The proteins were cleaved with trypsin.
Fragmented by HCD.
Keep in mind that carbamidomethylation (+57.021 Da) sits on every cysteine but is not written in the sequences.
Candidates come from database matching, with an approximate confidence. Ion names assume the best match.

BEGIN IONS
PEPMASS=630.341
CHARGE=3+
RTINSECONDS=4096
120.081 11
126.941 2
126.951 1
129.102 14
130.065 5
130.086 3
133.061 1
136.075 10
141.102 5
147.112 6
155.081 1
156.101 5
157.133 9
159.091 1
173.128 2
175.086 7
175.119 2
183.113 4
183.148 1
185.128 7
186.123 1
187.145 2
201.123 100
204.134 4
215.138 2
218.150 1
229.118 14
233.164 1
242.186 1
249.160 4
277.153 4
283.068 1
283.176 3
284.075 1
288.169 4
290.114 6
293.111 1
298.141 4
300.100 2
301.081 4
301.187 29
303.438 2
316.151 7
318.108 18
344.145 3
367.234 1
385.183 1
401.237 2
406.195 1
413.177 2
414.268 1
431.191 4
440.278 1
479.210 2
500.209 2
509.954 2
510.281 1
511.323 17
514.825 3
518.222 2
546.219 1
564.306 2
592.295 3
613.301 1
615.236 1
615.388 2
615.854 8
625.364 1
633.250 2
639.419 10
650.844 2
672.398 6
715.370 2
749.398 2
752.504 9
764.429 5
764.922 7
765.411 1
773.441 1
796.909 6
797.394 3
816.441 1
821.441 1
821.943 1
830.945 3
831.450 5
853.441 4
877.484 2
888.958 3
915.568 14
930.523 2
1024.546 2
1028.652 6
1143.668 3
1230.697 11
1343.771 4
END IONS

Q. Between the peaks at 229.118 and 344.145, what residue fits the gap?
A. The match is aspartate (D): gap 115.027, residue mass 115.027.

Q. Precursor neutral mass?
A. Using (m/z − 1.00728) × 3, the mass is 1888.001 Da.

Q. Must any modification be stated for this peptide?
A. Yes. Modification(s): oxidation on W4.

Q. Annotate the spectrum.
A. 129.102 is y1-H2O | 130.086 is y1-NH3 | 136.075 is imm. Y | 147.112 is y1 | 155.081 is internal PG | 159.091 is imm. W | 186.123 is y2-H2O | 201.123 is a2 | 204.134 is y2 | 229.118 is b2 | 242.186 is internal LK | 249.160 is internal IY-CO | 277.153 is internal IY | 283.176 is y3-H2O | 290.114 is internal DW(ox)-CO | 301.187 is y3 | 316.151 is a3 | 318.108 is internal DW(ox) | 344.145 is b3 | 414.268 is y4 | 431.191 is internal IDW(ox) | 479.210 is internal SDIY | 511.323 is y5 | 514.825 is y9²⁺ | 518.222 is a4 | 546.219 is b4 | 615.854 is y11²⁺ | 639.419 is y6 | 672.398 is y12²⁺ | 752.504 is y7 | 764.429 is y13-H2O²⁺ | 764.922 is y13-NH3²⁺ | 773.441 is y13²⁺ | 821.943 is y14-H2O²⁺ | 830.945 is y14²⁺ | 831.450 is y14²⁺ isotope | 915.568 is y8 | 1028.652 is y9 | 1143.668 is y10 | 1230.697 is y11 | 1343.771 is y12

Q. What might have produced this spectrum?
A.
#1 DIDW(ox)LSDIYLKPLPGK [very likely]

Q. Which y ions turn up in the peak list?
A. y1, y2, y3, y4, y5, y6, y7, y8, y9, y10, y11, y12, y13 and y14.

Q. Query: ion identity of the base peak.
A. The annotation at m/z 201.123 is a2, which stands for the first 2 residues (DI), charge 1+, minus CO.

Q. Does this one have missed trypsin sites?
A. There are none.

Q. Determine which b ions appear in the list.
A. b2, b3 and b4.